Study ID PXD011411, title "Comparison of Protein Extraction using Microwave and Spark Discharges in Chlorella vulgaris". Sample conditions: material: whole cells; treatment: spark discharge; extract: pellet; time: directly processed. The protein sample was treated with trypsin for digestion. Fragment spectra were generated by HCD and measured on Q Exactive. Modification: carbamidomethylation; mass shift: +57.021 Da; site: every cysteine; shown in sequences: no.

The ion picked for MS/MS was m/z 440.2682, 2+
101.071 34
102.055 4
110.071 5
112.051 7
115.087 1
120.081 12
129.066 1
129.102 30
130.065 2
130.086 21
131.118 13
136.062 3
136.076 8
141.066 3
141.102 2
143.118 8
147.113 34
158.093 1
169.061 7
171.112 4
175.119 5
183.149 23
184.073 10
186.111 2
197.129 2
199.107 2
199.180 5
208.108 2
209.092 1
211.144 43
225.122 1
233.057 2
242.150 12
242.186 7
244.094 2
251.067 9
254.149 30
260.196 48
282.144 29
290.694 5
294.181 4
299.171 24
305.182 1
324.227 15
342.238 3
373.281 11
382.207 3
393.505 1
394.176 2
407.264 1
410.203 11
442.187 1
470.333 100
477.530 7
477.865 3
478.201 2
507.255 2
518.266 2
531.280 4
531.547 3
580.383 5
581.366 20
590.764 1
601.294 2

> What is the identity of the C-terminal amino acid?
It is lysine (K).

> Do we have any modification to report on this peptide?
Yes. Modification(s): cyclisation to pyroglutamate on the N-terminus.

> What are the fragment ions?
m/z 101.071: imm. Q
m/z 129.102: y1-H2O
m/z 130.086: y1-NH3
m/z 141.066: a2
m/z 143.118: GL-CO internal
m/z 147.113: y1
m/z 169.061: b2
m/z 171.112: GL internal
m/z 183.149: PL-CO internal
m/z 211.144: PL internal
m/z 242.150: LQ internal
m/z 242.186: y2-H2O
m/z 254.149: a3
m/z 260.196: y2
m/z 282.144: b3
m/z 299.171: GLQ internal
m/z 324.227: PLL internal
m/z 373.281: y3
m/z 382.207: a4
m/z 410.203: b4
m/z 470.333: y4
m/z 507.255: b5
m/z 581.366: y5-NH3

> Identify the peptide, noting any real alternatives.
1. (-17.03)-QGLQPLLK	0.99

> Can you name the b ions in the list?
b2, b3, b4 and b5.